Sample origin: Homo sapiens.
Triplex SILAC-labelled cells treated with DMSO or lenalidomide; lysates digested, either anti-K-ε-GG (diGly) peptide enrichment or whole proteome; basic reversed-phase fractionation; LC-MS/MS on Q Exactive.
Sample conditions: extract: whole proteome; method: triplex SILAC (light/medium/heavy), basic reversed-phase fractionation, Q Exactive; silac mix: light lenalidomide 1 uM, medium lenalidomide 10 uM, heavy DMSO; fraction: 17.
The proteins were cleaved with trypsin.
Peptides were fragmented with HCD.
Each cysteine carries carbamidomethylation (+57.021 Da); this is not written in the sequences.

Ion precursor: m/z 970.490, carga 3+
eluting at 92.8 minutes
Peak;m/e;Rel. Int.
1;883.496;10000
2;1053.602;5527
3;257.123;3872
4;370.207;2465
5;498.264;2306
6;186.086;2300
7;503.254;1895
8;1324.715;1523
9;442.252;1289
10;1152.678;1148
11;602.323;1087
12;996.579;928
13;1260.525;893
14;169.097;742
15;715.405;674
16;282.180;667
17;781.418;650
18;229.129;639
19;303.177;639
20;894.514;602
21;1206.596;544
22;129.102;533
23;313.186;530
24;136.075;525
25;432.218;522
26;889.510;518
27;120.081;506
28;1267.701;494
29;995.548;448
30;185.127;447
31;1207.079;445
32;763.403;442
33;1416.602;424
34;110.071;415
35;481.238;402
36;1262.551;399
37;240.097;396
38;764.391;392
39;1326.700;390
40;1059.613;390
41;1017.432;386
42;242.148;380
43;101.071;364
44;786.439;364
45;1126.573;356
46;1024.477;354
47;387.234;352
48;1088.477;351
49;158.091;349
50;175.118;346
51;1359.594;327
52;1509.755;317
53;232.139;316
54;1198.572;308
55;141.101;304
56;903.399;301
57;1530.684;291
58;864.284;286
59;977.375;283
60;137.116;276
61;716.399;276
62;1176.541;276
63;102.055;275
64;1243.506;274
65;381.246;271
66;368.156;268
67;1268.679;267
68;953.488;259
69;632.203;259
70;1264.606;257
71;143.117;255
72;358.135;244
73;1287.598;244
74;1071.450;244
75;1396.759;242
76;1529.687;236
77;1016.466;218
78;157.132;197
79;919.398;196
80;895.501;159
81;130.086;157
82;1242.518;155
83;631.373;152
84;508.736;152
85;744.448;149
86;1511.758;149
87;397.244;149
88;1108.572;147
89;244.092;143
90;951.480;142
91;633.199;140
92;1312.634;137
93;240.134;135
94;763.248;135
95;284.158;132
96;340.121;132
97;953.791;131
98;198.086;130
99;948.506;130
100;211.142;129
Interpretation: NAALQPSVLTMCNGGAGDVGLPALVAEAGR, probability 0.99
Elemental formula: C122H205N37O41S2 | Monoisotopic mass: 2908.4535 Da | Protein: Trinucleotide repeat-containing gene 18 protein (TNRC18, O15417) | Protein's organism: Homo sapiens | Stretches of unproven order: N1-A2, P6-V8, L9-T10, M11-A16
Explained peaks:
101.071	immonium Q
102.055	immonium E
141.101	internal PA-CO
157.132	internal AL-CO
158.091	a2
169.097	internal PA
175.118	y1
185.127	internal AL
186.086	b2
211.142	internal LP
229.129	a3
232.139	y2
240.097	b3-NH3
242.148	internal LQ
244.092	internal AGD
257.123	b3
282.180	internal LPA
284.158	internal PSV
303.177	y3
313.186	internal ALQ
370.207	b4
381.246	internal PALV
397.244	internal PSVL
432.218	y4
442.252	y9++
481.238	b5-NH3
498.264	b5
503.254	y5
602.323	y6
715.405	y7
763.403	b8-H2O
764.391	b8-NH3
781.418	b8
786.439	y8
883.496	y9
995.548	b10
996.579	y10
1053.602	y11
1108.572	b11-H2O
1152.678	y12
1206.596	y25++
1267.701	y13
1324.715	y14